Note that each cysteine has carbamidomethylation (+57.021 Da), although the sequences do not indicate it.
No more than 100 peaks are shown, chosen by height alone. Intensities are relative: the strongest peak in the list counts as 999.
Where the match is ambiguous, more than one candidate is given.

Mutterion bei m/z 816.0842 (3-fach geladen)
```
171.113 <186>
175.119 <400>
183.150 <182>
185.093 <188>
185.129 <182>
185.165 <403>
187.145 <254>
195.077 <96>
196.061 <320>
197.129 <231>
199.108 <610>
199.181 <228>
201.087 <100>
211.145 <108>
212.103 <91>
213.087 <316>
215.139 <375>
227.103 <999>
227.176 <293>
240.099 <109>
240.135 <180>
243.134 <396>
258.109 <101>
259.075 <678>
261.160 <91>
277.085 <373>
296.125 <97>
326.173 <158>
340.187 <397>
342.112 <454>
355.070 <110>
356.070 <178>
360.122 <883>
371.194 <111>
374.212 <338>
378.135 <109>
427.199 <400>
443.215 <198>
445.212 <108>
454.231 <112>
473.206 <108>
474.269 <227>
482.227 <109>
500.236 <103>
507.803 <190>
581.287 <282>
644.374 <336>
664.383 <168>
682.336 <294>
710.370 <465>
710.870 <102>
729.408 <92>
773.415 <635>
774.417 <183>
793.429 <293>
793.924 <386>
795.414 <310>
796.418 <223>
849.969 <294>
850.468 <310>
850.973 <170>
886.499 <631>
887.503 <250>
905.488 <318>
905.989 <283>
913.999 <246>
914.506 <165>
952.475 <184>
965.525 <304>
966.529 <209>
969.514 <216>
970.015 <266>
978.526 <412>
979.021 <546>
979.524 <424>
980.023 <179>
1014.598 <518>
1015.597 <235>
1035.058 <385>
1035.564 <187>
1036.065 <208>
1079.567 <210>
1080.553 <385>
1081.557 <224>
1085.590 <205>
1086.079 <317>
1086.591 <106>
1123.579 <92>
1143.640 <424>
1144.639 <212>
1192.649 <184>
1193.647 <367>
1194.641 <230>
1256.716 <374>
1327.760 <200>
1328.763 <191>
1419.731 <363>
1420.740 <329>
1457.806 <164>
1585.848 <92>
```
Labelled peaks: y1 at 175.119; y4 at 474.269; y6 at 644.374; y7 at 773.415; y8 at 886.499; y9 at 1014.598; y9²⁺ at 507.803; y10 at 1143.640; y11 at 1256.716; y12 at 1327.760; y12²⁺ at 664.383; y14 at 1585.848; y14²⁺ at 793.429; y15²⁺ at 849.969; y16²⁺ at 913.999; y17²⁺ at 978.526; y18²⁺ at 1035.058; y19²⁺ at 1085.590; b2 at 277.085; b3 at 378.135; y16-NH3²⁺ at 905.488; y17-H2O²⁺ at 969.514; b2-CH4SO at 213.087; b2-H2O at 259.075; b3-H2O at 360.122; b4-H2O at 473.206; int(LEQ) at 371.194; int(LEEA) at 443.215; int(EQLE) at 500.236; y7+i at 774.417; y14²⁺+i at 793.924; y15²⁺+i at 850.468; y15²⁺+2i at 850.973; y8+i at 887.503; y16-NH3²⁺+i at 905.989; y16²⁺+i at 914.506; y17-H2O²⁺+i at 970.015; y17²⁺+i at 979.021; y17²⁺+2i at 979.524; y17²⁺+3i at 980.023; y9+i at 1015.597; y18²⁺+i at 1035.564; y18²⁺+2i at 1036.065; y10+i at 1144.639; y12+i at 1328.763
Rank 1: EM(ox)TLEQLEEALEKLQ(deam)AVVAER [0.99]
PTMs: oxidation on M2 and deamidation on Q15
Formula: C104H176N26O39S
Theoretical neutral mass: 2445.2309 Da
Explained intensity: 50%
Cleavages seen: 15 of 20
Protein's organism: Aliivibrio salmonicida
Order not fixed by the main ion series: E1-M2, A16-V17, V18-E20

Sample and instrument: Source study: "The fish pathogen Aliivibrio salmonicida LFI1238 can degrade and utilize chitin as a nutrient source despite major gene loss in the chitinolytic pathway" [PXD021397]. The sample analysed here came from Aliivibrio salmonicida LFI1238. Recorded for this sample: strain: LFI1238; medium: minimal medium with 1% beta-chitin as sole carbon source; time: mid-exponential phase. Protein cleavage by trypsin. Acquisition details: instrument Q Exactive, fragmentation HCD.